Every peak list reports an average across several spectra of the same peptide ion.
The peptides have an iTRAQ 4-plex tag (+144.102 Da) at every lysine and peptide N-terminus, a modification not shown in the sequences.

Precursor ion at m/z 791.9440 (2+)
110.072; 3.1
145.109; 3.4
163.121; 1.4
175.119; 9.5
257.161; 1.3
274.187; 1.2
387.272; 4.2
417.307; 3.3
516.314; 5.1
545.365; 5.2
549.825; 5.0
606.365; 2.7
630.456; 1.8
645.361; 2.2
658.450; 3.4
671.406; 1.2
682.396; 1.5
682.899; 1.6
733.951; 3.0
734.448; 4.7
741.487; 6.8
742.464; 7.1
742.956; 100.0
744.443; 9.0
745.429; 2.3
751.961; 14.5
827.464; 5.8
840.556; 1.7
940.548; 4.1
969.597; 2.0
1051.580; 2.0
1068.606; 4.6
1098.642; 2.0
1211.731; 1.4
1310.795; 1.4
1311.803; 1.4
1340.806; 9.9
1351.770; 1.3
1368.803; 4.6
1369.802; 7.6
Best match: KQIT[Phospho]VEELVR (almost certain, 99%)
Modifications: phosphorylation on T4; Monoisotopic mass: 1581.8735 Da; Explained intensity: 71%; From protein: Plectin (Plec, Q9QXS1); Position in protein: 4034-4043; Stretches of unproven order: T4-V5
Identified fragments: whole tag at 145.109, y1 at 175.119, y2-NH3 at 257.161, y2 at 274.187, y3 at 387.272, b1 at 417.307, y4 at 516.314, b2 at 545.365, b7-H3PO4^2 at 549.825, b8-H3PO4^2 at 606.365, a3 at 630.456, y5 at 645.361, b3 at 658.450, b4-H3PO4 at 741.487, parent-H3PO4^2 at 742.956, y7-H3PO4 at 827.464, b5-H3PO4 at 840.556, y8-H3PO4 at 940.548, b6-H3PO4 at 969.597, y9-H3PO4 at 1068.606, b7-H3PO4 at 1098.642, b8-H3PO4 at 1211.731, b9-H3PO4 at 1310.795, b9-H3PO4+i at 1311.803

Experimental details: Sample species: Mus musculus. Fragmentation = HCD.